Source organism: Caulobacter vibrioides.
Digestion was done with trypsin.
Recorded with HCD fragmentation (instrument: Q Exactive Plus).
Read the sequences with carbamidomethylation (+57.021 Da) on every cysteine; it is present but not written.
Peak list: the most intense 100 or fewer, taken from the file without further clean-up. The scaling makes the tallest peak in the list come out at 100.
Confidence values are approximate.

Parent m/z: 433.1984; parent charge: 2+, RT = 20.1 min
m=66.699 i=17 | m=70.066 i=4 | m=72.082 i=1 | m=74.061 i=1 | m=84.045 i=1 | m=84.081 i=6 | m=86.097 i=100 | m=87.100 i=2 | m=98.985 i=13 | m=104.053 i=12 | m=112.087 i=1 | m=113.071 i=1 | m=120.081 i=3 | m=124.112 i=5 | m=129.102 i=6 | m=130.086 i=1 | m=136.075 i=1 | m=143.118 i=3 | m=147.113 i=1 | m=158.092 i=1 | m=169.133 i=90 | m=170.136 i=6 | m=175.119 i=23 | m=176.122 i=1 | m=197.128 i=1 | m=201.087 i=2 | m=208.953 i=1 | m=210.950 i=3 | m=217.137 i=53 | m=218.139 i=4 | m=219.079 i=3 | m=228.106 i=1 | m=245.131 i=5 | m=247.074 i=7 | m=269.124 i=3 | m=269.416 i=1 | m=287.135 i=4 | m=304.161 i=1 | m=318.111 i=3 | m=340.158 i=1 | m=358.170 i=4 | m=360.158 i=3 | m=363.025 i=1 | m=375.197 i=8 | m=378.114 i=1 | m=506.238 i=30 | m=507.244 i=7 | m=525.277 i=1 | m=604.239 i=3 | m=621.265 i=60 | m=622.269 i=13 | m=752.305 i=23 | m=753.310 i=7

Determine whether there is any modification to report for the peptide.
No modifications to list.

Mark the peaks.
84.045 [immonium E-H2O]; 86.097 [immonium L/I]; 87.100 [immonium L/I iso1]; 104.053 [immonium M]; 112.087 [immonium R-NH3]; 158.092 [y(1)-NH3]; 175.119 [y(1)]; 176.122 [y(1) iso1]; 201.087 [internal AE]; 217.137 [a(2)]; 218.139 [a(2) iso1]; 219.079 [internal MD-CO]; 245.131 [b(2)]; 247.074 [internal MD]; 287.135 [y(2)-NH3]; 304.161 [y(2)]; 318.111 [internal DMA]; 358.170 [y(3)-NH3]; 360.158 [b(3)]; 375.197 [y(3)]; 378.114 [internal MDM]; 506.238 [y(4)]; 507.244 [y(4) iso1]; 604.239 [y(5)-NH3]; 621.265 [y(5)]; 622.269 [y(5) iso1]; 752.305 [y(6)]; 753.310 [y(6) iso1]

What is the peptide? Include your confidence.
LMDMAER (almost certain)

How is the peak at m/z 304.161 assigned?
The m/z 304.161 peak is y(2), meaning the last 2 residues (ER), charge 1+.